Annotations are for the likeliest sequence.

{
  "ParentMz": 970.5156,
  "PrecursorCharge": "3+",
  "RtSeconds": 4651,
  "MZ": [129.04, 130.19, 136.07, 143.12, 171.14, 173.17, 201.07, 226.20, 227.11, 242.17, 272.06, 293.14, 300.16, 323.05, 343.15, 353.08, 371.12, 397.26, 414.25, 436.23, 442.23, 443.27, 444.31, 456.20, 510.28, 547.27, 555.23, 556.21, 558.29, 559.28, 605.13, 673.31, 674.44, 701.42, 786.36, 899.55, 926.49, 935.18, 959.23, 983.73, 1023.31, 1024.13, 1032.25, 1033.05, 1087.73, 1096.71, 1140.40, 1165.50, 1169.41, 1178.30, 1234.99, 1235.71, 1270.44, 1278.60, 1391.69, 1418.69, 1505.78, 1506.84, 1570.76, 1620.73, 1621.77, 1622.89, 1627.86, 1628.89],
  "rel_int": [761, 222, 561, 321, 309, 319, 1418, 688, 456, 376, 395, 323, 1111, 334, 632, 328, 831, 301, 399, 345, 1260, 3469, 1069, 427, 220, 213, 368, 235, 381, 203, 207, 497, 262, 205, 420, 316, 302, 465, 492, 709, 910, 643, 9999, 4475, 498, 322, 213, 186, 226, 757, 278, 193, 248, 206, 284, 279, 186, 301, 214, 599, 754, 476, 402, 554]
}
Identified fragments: 443.27 y4, 558.29 y5, 673.31 y6, 899.55 y8, 1570.76 y14, 1627.86 y15, 935.18 y17++, 983.73 y18++, 1032.25 y19++, 1096.71 y20++, 1178.30 y21++, 201.07 b2, 300.16 b3, 371.12 b4, 442.23 b5, 555.23 b6, 129.04 y1-H2O, 1023.31 y19-H2O++, 353.08 b4-H2O, 173.17 a2, 272.06 a3, 343.15 a4, 414.25 a5, 136.07 immonium Y, 444.31 y4 isotope, 674.44 y6 isotope
Possible peptides:
#1 AEVAAIYEPPQIGTQNSLQLLDDPKAK, confident
Modifications: none | Elemental formula: C129H209N33O43 | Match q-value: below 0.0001 | Protein match: Nuclear protein localization protein 4 homolog (nploc4.S, Q7SZT9) | Organism: Xenopus laevis | Observed mass: 2908.525 Da | Order not shown by the fragments: A1-E2, Q11-I12, T14-Q19, P24-K27

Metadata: The sample is from Xenopus laevis. Recorded for this sample: material: egg extract; extract: biotinylated H3.3 N-terminal tail peptide pull-down, streptavidin beads. Protein cleavage by trypsin. These are HCD spectra acquired on Orbitrap Fusion. MS2 resolution: low (0.5 m/z tolerance).